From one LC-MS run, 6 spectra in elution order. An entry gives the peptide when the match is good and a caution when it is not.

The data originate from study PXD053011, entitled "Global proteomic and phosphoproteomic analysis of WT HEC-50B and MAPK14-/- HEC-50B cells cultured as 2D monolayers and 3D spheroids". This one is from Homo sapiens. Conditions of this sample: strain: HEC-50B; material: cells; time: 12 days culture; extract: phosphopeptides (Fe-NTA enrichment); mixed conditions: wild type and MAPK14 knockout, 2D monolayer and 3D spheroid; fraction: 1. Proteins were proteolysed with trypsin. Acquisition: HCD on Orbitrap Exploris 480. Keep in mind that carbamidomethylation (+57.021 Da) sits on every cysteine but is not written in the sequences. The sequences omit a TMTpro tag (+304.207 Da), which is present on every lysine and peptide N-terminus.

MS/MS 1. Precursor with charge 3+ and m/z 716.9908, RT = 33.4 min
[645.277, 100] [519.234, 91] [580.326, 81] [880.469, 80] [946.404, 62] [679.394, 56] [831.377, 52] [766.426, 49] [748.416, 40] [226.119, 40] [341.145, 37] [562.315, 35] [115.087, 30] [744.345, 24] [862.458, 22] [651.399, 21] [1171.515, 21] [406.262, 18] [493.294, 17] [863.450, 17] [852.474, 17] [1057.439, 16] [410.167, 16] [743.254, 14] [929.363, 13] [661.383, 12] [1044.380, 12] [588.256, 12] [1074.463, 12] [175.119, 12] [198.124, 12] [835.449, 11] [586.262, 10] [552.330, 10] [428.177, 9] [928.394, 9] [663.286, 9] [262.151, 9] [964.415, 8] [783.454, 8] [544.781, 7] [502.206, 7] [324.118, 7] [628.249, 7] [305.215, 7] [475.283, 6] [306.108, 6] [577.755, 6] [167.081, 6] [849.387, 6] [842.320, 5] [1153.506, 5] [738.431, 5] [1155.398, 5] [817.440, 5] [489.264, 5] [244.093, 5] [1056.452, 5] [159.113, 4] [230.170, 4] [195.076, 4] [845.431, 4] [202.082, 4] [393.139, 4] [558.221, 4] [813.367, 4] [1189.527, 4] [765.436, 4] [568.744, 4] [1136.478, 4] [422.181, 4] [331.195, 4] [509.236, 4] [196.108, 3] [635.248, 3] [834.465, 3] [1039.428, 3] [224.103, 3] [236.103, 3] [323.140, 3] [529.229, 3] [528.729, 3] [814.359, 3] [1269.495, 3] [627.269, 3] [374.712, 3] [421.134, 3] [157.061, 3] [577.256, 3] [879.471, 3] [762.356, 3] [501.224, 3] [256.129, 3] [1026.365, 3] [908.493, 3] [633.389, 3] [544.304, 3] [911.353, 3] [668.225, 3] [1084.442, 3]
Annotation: 175.119 -> y1+, 262.151 -> y2+, 422.181 -> y3+, 519.234 -> y4+, 743.254 -> y6+, 842.320 -> y7+, 1044.380 -> y9+, 1269.495 -> y11+, 635.248 -> y11++, 406.262 -> b1+, 493.294 -> b2+, 580.326 -> b3+, 679.394 -> b4+, 766.426 -> b5+, 880.469 -> b6+, 501.224 -> y4-H2O+, 502.206 -> y4-NH3+, 588.256 -> y5-H3PO4+, 668.225 -> y5-H2O+, 645.277 -> y6-H3PO4+, 323.140 -> y6-H3PO4++, 744.345 -> y7-H3PO4+, 831.377 -> y8-H3PO4+, 946.404 -> y9-H3PO4+, 1026.365 -> y9-H2O+, 1074.463 -> y10-H3PO4+, 1171.515 -> y11-H3PO4+, 586.262 -> y11-H3PO4++, 475.283 -> b2-H2O+, 562.315 -> b3-H2O+, 661.383 -> b4-H2O+, 748.416 -> b5-H2O+, 862.458 -> b6-H2O+, 863.450 -> b6-NH3+, 552.330 -> a3+, 651.399 -> a4+, 738.431 -> a5+, 852.474 -> a6+, 198.124 -> internal-PQ-CO, 202.082 -> internal-SN, 226.119 -> internal-PQ, 244.093 -> internal-QD, 341.145 -> internal-PQD, 428.177 -> internal-PQDS, 305.215 -> intact tag
Best hit: TSSVSNPQDSVGS(ph)PCSR
P(correct): 0.99
Also possible: none
Intensity explained: 78% | Organism: Homo sapiens | Precursor neutral mass: 2147.951 Da | Order not fixed by the main ion series: P7-Q8, D9-S10, G12-S13

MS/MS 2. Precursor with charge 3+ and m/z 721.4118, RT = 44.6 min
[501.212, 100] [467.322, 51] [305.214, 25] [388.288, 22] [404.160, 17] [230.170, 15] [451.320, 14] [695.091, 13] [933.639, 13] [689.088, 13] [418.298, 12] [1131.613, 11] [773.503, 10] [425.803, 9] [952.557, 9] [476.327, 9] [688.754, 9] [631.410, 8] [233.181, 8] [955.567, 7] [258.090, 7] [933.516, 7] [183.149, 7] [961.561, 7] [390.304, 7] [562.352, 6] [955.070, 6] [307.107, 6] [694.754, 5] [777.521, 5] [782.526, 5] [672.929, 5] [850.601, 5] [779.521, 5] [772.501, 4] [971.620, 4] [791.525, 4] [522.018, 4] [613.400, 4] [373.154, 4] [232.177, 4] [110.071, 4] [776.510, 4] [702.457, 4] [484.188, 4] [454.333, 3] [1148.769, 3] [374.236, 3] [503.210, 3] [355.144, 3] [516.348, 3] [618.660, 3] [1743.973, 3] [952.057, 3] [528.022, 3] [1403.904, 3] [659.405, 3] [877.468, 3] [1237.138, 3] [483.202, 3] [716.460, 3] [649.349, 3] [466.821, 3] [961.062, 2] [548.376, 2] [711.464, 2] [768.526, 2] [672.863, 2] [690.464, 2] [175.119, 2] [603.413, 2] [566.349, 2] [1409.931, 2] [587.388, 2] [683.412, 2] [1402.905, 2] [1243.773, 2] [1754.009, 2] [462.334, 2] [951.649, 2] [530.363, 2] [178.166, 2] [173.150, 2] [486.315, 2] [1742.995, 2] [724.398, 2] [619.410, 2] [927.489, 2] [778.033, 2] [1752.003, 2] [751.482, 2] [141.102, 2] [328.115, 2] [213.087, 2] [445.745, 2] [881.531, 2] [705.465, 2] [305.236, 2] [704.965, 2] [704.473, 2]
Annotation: 307.107 -> y2+, 404.160 -> y3+, 501.212 -> y4+, 933.516 -> y5+, 1131.613 -> y7+, 418.298 -> b1+, 850.601 -> b2+, 425.803 -> b2++, 483.202 -> y4-H2O+, 484.188 -> y4-NH3+, 933.639 -> b3-H3PO4+, 467.322 -> b3-H3PO4++, 782.526 -> b6-H3PO4++, 390.304 -> a1+, 688.754 -> precursor-H3PO4+++, 258.090 -> internal-PC, 355.144 -> internal-PPC, 530.363 -> internal-KP, 613.400 -> internal-PTK-H2O, 631.410 -> internal-PTK, 305.214 -> intact tag, 689.088 -> precursor-H3PO4+++ isotope
Best hit: LKT(ph)PTKPPCQ
P(correct): 0.98
Also possible: none
Intensity explained: 51% | Organism: Homo sapiens | Precursor neutral mass: 2161.214 Da | Order not fixed by the main ion series: P4-T5, C9-Q10

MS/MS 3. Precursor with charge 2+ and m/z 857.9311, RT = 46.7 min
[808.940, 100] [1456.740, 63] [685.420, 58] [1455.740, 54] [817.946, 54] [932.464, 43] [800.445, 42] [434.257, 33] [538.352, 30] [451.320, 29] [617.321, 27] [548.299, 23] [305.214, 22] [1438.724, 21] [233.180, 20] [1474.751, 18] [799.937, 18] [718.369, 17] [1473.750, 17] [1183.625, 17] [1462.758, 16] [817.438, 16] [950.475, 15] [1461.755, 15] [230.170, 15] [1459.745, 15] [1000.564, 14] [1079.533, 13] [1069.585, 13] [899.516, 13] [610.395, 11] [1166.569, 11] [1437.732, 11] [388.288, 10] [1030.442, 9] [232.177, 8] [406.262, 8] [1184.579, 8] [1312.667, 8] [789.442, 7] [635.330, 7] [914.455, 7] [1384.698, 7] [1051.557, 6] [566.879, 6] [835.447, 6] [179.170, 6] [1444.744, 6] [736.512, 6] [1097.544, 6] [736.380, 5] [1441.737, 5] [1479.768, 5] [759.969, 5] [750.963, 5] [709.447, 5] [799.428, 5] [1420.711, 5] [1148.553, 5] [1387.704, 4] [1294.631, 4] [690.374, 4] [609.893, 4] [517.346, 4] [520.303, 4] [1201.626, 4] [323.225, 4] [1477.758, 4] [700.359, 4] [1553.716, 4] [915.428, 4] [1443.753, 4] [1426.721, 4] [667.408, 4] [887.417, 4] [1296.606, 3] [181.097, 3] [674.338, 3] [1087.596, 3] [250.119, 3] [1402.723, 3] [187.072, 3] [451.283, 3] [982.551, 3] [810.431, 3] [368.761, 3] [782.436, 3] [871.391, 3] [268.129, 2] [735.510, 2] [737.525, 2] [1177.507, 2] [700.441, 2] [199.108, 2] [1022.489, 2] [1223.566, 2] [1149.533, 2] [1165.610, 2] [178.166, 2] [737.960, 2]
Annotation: 451.320 -> y1+, 538.352 -> y2+, 685.420 -> y3+, 800.445 -> y4+, 899.516 -> y5+, 1000.564 -> y6+, 434.257 -> b1+, 548.299 -> b2+, 1030.442 -> b6+, 1177.507 -> b7+, 667.408 -> y3-H2O+, 782.436 -> y4-H2O+, 982.551 -> y6-H2O+, 1069.585 -> y7-H3PO4+, 1183.625 -> y8-H3PO4+, 617.321 -> b3-H3PO4+, 718.369 -> b4-H3PO4+, 817.438 -> b5-H3PO4+, 932.464 -> b6-H3PO4+, 1079.533 -> b7-H3PO4+, 1166.569 -> b8-H3PO4+, 406.262 -> a1+, 520.303 -> a2+, 808.940 -> precursor-H3PO4++, 305.214 -> intact tag
Best hit: ENS(ph)TVDFSK
P(correct): 0.55
Also possible: ENST(ph)VDFSK (0.45)
Precursor neutral mass: 1713.848 Da

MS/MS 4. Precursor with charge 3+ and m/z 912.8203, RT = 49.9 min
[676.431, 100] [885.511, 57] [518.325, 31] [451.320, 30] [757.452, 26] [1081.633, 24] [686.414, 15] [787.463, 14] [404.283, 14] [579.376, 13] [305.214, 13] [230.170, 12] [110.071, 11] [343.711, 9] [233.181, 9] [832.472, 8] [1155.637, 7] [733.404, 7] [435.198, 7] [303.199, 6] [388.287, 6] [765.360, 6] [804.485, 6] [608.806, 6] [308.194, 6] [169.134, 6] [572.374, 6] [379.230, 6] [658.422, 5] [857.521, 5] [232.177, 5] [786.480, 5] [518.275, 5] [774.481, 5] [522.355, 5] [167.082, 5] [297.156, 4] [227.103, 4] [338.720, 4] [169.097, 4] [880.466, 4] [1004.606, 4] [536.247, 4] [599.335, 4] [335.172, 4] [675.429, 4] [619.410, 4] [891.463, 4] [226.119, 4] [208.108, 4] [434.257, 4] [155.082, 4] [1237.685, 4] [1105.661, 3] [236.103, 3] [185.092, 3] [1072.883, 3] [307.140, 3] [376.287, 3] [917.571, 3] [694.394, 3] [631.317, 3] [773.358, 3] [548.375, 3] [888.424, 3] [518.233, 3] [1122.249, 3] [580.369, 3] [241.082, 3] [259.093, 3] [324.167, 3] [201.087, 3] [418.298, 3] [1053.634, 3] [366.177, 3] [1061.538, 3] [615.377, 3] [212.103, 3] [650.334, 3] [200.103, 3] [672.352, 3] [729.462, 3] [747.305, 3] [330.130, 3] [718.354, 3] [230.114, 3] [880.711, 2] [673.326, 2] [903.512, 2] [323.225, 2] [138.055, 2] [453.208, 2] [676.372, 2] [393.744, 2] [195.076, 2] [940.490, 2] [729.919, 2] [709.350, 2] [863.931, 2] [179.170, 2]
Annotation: 451.320 -> y1+, 522.355 -> y2+, 579.376 -> y3+, 676.431 -> y4+, 338.720 -> y4++, 804.485 -> y5+, 917.571 -> y6+, 1004.606 -> y7+, 1105.661 -> y8+, 1061.538 -> y18++, 404.283 -> b1+, 518.325 -> b2+, 615.377 -> b3+, 686.414 -> b4+, 757.452 -> b5+, 885.511 -> b6+, 1081.633 -> b8+, 658.422 -> y4-H2O+, 787.463 -> y5-NH3+, 1237.685 -> b10-H3PO4+, 376.287 -> a1+, 729.462 -> a5+, 857.521 -> a6+, 1053.634 -> a8+, 155.082 -> internal-PG, 169.097 -> internal-PA, 200.103 -> internal-AQ, 212.103 -> internal-NP, 226.119 -> internal-QP, 230.114 -> internal-QT, 297.156 -> internal-AQP, 305.214 -> intact tag
Best hit: VNPAAQPVSS(ph)PAQTSLQPGAK
P(correct): 0.85
Also possible: VNPAAQPVS(ph)SPAQTSLQPGAK (0.15)
Intensity explained: 59% | Organism: Homo sapiens | Precursor neutral mass: 2735.439 Da | Order not fixed by the main ion series: P7-V8, S9-Q13

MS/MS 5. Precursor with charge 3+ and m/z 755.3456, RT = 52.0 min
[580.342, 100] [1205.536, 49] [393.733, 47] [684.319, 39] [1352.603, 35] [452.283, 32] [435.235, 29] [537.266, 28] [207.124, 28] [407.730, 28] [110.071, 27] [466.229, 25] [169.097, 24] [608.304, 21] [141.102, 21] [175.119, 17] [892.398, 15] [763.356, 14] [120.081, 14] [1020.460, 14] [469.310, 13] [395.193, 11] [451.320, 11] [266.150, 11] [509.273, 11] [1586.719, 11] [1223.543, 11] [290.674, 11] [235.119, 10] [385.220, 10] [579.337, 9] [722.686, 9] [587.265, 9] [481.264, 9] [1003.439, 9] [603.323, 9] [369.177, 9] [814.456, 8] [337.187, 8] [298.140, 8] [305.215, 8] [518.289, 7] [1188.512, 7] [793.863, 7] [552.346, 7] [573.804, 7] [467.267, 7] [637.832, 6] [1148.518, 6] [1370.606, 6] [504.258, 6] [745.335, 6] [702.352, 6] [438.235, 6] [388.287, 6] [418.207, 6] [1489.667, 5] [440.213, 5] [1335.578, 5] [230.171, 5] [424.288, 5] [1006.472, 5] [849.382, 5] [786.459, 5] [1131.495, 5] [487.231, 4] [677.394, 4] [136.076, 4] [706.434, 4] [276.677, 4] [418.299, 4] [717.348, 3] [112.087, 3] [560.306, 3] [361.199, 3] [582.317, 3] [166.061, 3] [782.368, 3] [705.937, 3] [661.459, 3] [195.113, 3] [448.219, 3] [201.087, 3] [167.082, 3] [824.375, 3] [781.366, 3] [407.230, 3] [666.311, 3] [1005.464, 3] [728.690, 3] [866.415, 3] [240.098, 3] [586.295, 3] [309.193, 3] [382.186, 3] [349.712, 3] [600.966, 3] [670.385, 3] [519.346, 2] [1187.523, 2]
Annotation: 175.119 -> y1+, 435.235 -> y3+, 452.283 -> b1+, 580.342 -> b2+, 677.394 -> b3+, 814.456 -> b4+, 407.730 -> b4++, 481.264 -> b5++, 573.804 -> b7++, 637.832 -> b8++, 702.352 -> b9++, 782.368 -> b10++, 418.207 -> y3-NH3+, 504.258 -> y4-H3PO4+, 603.323 -> y5-H3PO4+, 763.356 -> y6-H3PO4+, 892.398 -> y7-H3PO4+, 1020.460 -> y8-H3PO4+, 1148.518 -> y9-H3PO4+, 1205.536 -> y10-H3PO4+, 1352.603 -> y11-H3PO4+, 1489.667 -> y12-H3PO4+, 745.335 -> y12-H3PO4++, 1586.719 -> y13-H3PO4+, 793.863 -> y13-H3PO4++, 866.415 -> b12-H3PO4++, 424.288 -> a1+, 552.346 -> a2+, 786.459 -> a4+, 722.686 -> precursor-H3PO4+++, 207.124 -> internal-PH-CO, 235.119 -> internal-PH, 382.186 -> internal-PHF, 110.071 -> H immonium, 112.087 -> R-NH3 immonium, 120.081 -> F immonium, 136.076 -> Y immonium, 305.215 -> intact tag
Best hit: FQPHFGQQECVS(ph)PYR
P(correct): 0.99
Also possible: none
Intensity explained: 53% | Organism: Homo sapiens | Precursor neutral mass: 2263.015 Da | Order not fixed by the main ion series: G6-Q7, V11-S12, P13-Y14

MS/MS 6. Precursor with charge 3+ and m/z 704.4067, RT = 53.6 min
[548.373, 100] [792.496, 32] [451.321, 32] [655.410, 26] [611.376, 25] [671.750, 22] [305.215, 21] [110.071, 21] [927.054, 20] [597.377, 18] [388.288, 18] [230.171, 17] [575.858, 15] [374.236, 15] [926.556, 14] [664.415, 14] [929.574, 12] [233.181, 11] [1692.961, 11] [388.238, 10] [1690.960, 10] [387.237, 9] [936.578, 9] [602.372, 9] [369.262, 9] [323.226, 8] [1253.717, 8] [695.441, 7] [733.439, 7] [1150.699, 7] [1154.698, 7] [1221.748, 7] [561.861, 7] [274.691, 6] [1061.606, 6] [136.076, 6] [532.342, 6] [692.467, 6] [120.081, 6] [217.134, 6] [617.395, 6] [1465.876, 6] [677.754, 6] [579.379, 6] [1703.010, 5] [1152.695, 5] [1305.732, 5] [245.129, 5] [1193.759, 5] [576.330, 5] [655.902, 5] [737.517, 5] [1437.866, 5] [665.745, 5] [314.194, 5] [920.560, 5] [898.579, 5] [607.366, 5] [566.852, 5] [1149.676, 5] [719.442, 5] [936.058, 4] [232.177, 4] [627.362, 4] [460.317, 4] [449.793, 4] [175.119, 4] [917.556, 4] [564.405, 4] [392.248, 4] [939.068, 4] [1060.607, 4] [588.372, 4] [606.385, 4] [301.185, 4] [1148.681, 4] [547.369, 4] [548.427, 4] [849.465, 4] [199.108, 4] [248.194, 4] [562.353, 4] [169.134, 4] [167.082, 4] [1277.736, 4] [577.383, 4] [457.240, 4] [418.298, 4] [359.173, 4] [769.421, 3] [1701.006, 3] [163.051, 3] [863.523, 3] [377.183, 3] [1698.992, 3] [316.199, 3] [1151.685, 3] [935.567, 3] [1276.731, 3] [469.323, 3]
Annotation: 451.321 -> y1+, 548.373 -> y2+, 274.691 -> y2++, 695.441 -> y3+, 792.496 -> y4+, 863.523 -> y5+, 737.517 -> b1+, 369.262 -> b1++, 388.238 -> y4-NH3++, 1276.731 -> y10-H3PO4+, 460.317 -> b3-H3PO4++, 532.342 -> b5-H3PO4++, 1150.699 -> b6-H3PO4+, 575.858 -> b6-H3PO4++, 1221.748 -> b7-H3PO4+, 611.376 -> b7-H3PO4++, 1465.876 -> b9-H3PO4+, 733.439 -> b9-H3PO4++, 671.750 -> precursor-H3PO4+++, 120.081 -> F immonium, 305.215 -> intact tag, 1277.736 -> y10-H3PO4+ isotope
Best hit: KIS(ph)SGSAPFPK
P(correct): 0.70
Also possible: KISS(ph)GSAPFPK (0.20)
Organism: Homo sapiens | Precursor neutral mass: 2110.198 Da